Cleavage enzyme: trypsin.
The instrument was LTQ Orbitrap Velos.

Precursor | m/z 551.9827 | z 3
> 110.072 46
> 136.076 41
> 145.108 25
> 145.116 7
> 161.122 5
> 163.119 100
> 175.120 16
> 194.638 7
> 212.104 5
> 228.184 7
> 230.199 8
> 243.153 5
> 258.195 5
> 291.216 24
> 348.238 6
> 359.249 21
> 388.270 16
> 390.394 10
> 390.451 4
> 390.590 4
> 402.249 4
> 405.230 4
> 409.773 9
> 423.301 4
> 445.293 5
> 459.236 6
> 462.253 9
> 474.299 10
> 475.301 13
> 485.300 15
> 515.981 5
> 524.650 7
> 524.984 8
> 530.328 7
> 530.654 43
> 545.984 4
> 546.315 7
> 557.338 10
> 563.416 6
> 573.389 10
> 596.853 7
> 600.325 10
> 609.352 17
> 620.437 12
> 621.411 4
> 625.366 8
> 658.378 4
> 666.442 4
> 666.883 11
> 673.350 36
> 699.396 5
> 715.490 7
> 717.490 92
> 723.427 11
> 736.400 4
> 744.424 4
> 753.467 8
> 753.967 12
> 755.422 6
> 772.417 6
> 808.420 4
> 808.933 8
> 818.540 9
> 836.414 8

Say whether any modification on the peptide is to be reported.
Yes, an iTRAQ 4-plex tag on the N-terminus, oxidation on M2, an iTRAQ 4-plex tag on K10 and an iTRAQ 4-plex tag on K11.

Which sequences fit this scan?
(itraq4)-IM(ox)GPNYTPGK(itraq4)K(itraq4)
How sure: 0.99

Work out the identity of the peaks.
291.216 = y(1)+; 563.416 = y(2)+; 620.437 = y(3)+; 717.490 = y(4)+; 359.249 = y(4)++; 818.540 = y(5)+; 409.773 = y(5)++; 596.853 = y(8)++; 625.366 = y(9)++; 258.195 = b(1)+; 405.230 = b(2)+; 462.253 = b(3)+; 673.350 = b(5)+; 836.414 = b(6)+; 609.352 = b(5)-CH4SO+; 772.417 = b(6)-CH4SO+; 230.199 = a(1)+; 808.420 = a(6)+; 530.654 = precursor-CH4SO+++; 545.984 = precursor-H2O+++; 546.315 = precursor-NH3+++; 136.076 = immonium Y; 145.108 = cleaved tag

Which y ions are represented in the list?
y1, y2, y3, y4, y5, y8 and y9.

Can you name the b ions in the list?
b1, b2, b3, b5 and b6.

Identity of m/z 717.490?
m/z 717.490 is identified as y(4)+, representing the last 4 residues (PGKK), charge 1+.

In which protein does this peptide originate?
Elongation factor 2 (EEF2, P13639), residues 429 to 439.